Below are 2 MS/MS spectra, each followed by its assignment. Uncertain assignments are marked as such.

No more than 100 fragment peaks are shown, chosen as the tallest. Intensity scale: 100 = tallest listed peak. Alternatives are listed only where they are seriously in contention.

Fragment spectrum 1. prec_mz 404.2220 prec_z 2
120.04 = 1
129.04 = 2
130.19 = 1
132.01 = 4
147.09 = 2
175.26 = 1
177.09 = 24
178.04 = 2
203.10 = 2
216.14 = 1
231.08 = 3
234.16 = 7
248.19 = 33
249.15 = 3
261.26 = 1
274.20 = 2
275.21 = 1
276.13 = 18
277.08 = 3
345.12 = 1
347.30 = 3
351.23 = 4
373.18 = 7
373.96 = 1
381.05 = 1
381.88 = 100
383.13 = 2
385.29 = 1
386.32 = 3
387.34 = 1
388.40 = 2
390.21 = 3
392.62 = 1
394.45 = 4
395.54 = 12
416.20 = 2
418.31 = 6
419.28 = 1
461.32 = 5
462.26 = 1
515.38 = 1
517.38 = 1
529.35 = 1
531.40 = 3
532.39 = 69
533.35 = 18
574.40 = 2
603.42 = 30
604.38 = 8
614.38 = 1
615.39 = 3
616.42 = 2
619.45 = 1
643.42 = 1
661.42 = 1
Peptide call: (cam)-FANALSK, 80%; something unlisted, 20%
Ion assignments:
mz,ion
177.09,a1
234.16,y2
248.19,a2
276.13,b2
347.30,y3
373.18,b3-NH3
390.21,b3
395.54,prec-H2O++
418.31,y4
419.28,y4 13C
461.32,b4
462.26,b4 13C
532.39,y5
533.35,y5 13C
603.42,y6
604.38,y6 13C

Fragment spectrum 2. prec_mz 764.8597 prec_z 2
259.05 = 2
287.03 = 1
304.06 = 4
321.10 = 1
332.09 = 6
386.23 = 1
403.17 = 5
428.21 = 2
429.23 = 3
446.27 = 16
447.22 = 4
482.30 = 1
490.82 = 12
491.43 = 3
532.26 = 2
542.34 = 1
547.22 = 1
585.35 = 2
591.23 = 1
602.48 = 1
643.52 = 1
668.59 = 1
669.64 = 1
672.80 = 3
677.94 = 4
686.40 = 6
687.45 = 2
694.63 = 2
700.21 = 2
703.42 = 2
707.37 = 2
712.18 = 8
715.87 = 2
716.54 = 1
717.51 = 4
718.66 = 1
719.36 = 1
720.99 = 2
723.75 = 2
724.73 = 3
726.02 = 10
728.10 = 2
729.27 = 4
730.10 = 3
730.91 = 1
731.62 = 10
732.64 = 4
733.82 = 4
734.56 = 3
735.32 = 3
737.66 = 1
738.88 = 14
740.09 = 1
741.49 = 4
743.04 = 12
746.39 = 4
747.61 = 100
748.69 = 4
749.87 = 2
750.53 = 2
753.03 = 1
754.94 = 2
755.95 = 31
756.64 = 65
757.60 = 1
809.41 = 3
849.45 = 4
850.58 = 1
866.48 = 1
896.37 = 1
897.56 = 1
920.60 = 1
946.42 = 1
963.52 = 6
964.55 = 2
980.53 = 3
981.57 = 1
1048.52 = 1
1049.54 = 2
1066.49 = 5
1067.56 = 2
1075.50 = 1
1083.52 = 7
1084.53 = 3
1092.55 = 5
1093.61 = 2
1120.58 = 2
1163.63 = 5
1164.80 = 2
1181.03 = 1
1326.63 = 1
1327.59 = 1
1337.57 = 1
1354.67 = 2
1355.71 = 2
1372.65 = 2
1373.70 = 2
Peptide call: (cam)-QYAENYTRPSSR, 80%; something unlisted, 20%
Ion assignments:
mz,ion
403.17,b3-NH3
429.23,y4-NH3
446.27,y4
447.22,y4 13C
490.82,y8++
532.26,b4-NH3
585.35,y5-NH3
686.40,y6-NH3
687.45,y6-NH3 13C
755.95,prec-H2O++
809.41,b6-NH3
849.45,y7-NH3
850.58,y7-NH3 13C
963.52,y8-NH3
964.55,y8-NH3 13C
980.53,y8
981.57,y8 13C
1066.49,b8-NH3
1067.56,b8-NH3 13C
1083.52,b8
1084.53,b8 13C
1092.55,y9-NH3
1093.61,y9-NH3 13C
1354.67,b11
1355.71,b11 13C

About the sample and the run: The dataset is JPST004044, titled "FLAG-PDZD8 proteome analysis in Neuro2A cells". Organism: Mus musculus. FLAG immunopurification from whole cell extracts, SDS-PAGE with silver staining, shotgun LC-MS/MS on an LTQ Orbitrap. Conditions of this sample: strain: Neuro2A; material: cells; extract: FLAG immunoprecipitate. Peptides were produced with trypsin as the protease. Source instrument: LTQ Orbitrap. The fragment scans are low resolution (about ±0.5 m/z).